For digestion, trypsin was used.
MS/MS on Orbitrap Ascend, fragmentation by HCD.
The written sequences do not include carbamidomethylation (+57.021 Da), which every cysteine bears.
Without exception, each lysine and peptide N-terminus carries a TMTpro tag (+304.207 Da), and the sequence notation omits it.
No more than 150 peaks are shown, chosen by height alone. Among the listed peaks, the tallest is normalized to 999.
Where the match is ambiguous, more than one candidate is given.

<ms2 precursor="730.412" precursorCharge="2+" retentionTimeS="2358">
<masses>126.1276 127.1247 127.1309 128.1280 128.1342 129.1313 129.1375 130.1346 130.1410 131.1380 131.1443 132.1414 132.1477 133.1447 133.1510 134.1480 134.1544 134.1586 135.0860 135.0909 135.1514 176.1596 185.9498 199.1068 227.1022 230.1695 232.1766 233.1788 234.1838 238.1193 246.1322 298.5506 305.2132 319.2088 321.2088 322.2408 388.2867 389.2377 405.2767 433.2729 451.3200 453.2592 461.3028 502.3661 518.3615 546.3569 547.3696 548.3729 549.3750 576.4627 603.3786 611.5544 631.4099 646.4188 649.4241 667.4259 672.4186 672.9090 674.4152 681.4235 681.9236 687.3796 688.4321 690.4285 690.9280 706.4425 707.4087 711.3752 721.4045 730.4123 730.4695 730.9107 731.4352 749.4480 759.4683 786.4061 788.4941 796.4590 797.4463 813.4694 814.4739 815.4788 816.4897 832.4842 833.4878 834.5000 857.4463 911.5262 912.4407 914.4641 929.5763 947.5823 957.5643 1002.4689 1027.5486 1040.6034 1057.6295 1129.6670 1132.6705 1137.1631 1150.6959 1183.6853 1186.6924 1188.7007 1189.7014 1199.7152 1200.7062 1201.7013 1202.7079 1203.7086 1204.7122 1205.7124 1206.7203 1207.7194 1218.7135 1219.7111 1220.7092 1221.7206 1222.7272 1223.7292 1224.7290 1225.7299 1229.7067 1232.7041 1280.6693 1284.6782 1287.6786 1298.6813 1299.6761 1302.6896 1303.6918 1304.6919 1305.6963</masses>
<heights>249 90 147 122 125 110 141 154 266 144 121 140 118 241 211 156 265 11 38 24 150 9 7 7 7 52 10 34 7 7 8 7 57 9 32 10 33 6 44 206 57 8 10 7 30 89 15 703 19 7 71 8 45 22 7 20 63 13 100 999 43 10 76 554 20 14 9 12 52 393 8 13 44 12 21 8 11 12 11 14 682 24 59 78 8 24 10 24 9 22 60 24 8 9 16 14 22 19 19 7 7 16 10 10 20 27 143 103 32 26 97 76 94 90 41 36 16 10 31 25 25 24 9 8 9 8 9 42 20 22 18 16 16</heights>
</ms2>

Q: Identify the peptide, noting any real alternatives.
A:
- QLGAGT[+79.9663]PK (high)

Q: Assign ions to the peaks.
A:
reporter ion	126.1276
reporter ion	127.1247
reporter ion	127.1309
reporter ion	128.1280
reporter ion	128.1342
reporter ion	129.1313
reporter ion	129.1375
reporter ion	130.1346
reporter ion	130.1410
reporter ion	131.1380
reporter ion	131.1443
reporter ion	132.1414
reporter ion	132.1477
reporter ion	133.1447
reporter ion	133.1510
reporter ion	134.1480
reporter ion	134.1544
reporter ion	134.1586
reporter ion	135.1514
intact tag	305.2132
a1	405.2767
b1	433.2729
y1	451.3200
a2	518.3615
b2	546.3569
y2	548.3729
y2 iso1	549.3750
b3	603.3786
y3-98	631.4099
a4	646.4188
b4	674.4152
prec-98(2+)	681.4235
prec-98(2+) iso1	681.9236
y4-98	688.4321
y3-18	711.3752
prec-18(2+)	721.4045
prec(2+)	730.4123
prec(2+) iso1	730.9107
y5-98	759.4683
y4	786.4061
b6-98	814.4739
b6-98 iso1	815.4788
y6-98	816.4897
y5	857.4463
b7-98	911.5262
y6	914.4641
y7-98	929.5763
y7	1027.5486